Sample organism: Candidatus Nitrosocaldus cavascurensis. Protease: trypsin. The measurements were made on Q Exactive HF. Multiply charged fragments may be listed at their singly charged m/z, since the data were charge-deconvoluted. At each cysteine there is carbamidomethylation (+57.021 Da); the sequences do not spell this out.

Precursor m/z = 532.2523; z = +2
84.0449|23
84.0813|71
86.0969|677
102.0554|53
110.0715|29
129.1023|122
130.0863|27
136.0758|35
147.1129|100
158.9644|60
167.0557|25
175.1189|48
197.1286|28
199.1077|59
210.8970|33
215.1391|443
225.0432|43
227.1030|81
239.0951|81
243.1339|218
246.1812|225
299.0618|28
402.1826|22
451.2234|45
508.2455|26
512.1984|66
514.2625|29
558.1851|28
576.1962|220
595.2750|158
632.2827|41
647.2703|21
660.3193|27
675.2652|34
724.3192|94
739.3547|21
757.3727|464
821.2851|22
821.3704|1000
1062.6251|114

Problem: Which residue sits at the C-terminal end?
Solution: Residue: lysine (K).

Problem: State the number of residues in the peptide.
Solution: 9 amino acid residues.

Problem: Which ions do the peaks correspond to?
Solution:
mz,ion
84.0449,imm. E-H2O
84.0813,imm. K-NH3
86.0969,imm. L/I
102.0554,imm. E
129.1023,y1-H2O
130.0863,y1-NH3
147.1129,y1
199.1077,internal EP-CO
215.1391,a2
227.1030,internal EP
243.1339,b2
246.1812,y2
402.1826,y7-H2O^2+
451.2234,b4-H2O
508.2455,y4
576.1962,internal PESM[Oxidation]D
595.2750,y5
660.3193,y6-CH4SO
675.2652,internal PESM[Oxidation]DV
724.3192,y6
757.3727,y7-CH4SO
821.3704,y7

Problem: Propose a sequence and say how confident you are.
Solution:
1. IEPESM[Oxidation]DVK - confident, 99%

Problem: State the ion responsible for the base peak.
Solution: At m/z 821.3704: y7, corresponding to the last 7 residues (PESMDVK), charge 1+.